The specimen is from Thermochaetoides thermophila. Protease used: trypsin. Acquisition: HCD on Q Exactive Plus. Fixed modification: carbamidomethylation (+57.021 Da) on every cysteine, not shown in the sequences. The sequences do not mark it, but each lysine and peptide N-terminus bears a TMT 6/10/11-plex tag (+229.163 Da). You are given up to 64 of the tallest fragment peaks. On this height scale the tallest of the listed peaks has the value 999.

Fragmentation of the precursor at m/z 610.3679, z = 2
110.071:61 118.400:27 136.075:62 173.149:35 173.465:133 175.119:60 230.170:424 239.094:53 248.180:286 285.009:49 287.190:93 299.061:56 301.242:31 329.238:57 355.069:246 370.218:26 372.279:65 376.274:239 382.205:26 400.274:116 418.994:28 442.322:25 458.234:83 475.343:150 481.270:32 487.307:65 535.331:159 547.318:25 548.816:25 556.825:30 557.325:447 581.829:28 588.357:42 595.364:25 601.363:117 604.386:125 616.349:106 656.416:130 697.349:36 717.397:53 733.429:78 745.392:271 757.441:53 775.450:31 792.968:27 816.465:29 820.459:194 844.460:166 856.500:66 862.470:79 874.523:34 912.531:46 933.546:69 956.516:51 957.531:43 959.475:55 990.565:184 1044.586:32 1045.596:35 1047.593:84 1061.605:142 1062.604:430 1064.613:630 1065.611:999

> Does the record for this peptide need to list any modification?
None.

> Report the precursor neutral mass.
Applying (m/z − 1.00728) × 2 yields 1218.721 Da.

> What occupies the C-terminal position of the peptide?
Lysine, written K.

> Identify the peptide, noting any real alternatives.
- GLSEEVK (0.99)

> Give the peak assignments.
mz,ion
230.17,cleaved tag
287.19,b1+
372.28,a2+
376.27,y1+
400.27,b2+
475.34,y2+
487.31,b3+
588.36,a4+
601.36,prec-H2O++
604.39,y3+
616.35,b4+
717.40,a5+
733.43,y4+
745.39,b5+
816.47,a6+
820.46,y5+
844.46,b6+
933.55,y6+